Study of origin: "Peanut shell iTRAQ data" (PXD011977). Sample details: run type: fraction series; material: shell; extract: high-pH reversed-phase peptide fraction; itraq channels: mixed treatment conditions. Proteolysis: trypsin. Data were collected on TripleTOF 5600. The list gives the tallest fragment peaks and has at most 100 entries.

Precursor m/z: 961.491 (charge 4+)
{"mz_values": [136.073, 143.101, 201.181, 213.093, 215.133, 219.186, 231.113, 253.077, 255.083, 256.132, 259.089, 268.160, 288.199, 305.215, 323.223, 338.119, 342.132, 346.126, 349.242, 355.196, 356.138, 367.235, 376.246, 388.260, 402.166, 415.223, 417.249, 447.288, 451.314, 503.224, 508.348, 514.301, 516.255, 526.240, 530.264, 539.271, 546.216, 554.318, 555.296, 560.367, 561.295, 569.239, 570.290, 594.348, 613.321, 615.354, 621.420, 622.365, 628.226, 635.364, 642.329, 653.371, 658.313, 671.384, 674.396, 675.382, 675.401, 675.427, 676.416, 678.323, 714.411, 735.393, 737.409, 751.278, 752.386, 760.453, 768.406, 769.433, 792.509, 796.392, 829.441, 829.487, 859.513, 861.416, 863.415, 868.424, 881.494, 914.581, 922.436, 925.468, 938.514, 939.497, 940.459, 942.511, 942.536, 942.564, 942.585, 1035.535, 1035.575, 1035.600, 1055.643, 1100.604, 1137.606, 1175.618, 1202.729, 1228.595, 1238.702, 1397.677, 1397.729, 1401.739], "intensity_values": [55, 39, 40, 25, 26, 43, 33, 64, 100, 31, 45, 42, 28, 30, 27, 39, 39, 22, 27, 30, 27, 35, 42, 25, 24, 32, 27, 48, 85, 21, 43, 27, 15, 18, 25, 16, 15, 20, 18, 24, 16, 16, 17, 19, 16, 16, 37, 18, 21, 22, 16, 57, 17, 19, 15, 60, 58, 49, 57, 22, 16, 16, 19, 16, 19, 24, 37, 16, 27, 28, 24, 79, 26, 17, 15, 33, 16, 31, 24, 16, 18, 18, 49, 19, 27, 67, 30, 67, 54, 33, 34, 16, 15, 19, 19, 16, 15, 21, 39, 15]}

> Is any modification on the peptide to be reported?
Yes, the peptide carries an iTRAQ 8-plex tag on the N-terminus and carbamidomethylation on C21.

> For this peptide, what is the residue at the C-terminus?
Arginine [R].

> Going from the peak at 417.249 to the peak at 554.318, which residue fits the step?
The gap is 137.069, which matches histidine (H), residue mass 137.059.

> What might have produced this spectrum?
{"[+304.2054]-AALDPGLIFDAGYEDYLGFLC[+57.0215]TTPGIDVHEIR": "99%"}

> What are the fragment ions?
- b6+, 829.487
- b7+, 942.564
- b4+, 675.401
- y5+, 653.371
- imm(Y), 136.073
- y9+, 1035.575
- b2+, 447.288
- b1+, 376.246
- y6+, 768.406
- b8+, 1055.643
- int TPG, 256.132
- whole tag, 305.215
- y2+, 288.199
- y3+, 417.249
- y14++, 829.441
- b3+, 560.367
- y5-H2O+, 635.364
- y12+, 1397.677
- y4+, 554.318
- b9+, 1202.729
- y8+, 938.514
- y7+, 881.494